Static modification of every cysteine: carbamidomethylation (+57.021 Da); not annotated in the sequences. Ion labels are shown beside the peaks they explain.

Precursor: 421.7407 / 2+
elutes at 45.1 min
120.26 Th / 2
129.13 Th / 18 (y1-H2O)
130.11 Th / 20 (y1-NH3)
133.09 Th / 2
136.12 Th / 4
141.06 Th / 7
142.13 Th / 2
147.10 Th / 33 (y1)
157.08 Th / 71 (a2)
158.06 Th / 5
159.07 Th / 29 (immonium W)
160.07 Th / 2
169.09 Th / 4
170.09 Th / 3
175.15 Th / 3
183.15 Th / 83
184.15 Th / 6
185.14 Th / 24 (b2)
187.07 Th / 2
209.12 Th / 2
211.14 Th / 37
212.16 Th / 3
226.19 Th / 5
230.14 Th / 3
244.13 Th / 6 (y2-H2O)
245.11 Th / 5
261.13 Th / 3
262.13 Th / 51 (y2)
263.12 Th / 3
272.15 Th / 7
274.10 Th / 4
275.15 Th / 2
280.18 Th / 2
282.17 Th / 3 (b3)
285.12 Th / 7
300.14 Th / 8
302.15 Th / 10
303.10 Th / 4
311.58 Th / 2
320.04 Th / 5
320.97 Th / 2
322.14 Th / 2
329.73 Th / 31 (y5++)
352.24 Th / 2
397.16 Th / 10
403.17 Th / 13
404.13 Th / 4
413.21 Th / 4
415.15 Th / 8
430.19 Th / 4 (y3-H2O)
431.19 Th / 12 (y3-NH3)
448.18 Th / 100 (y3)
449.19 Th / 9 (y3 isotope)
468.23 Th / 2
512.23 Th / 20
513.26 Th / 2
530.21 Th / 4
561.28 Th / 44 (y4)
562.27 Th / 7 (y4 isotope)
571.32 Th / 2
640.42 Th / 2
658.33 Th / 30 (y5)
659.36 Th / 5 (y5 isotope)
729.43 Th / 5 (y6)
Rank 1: LAPIWDK
Probability: 99%
Next best: none found
Formula: C41H63N9O10 | Calculated mass: 841.4698 Da | Precursor mass error: -3.5 ppm | Matched intensity: 62% | Protein: Protein disulfide-isomerase (P4HB, P07237) | Position in protein: 403-409 | Observed mass: 841.467 Da | Stretches of unproven order: none

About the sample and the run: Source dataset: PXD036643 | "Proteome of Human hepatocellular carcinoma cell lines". The analysed material came from Homo sapiens. Conditions of this sample: run type: fraction series; strain: HCCLM3; material: cultured cells; health: hepatocellular carcinoma; medium: DMEM with 10% fetal bovine serum; extract: whole-cell lysate tryptic peptides, high-pH reversed-phase fractionated; fraction: 4. The digest was prepared with trypsin. MS2 spectra: HCD, acquired on Q Exactive HF. Fragments were measured at unit resolution, so match them within 0.5 m/z.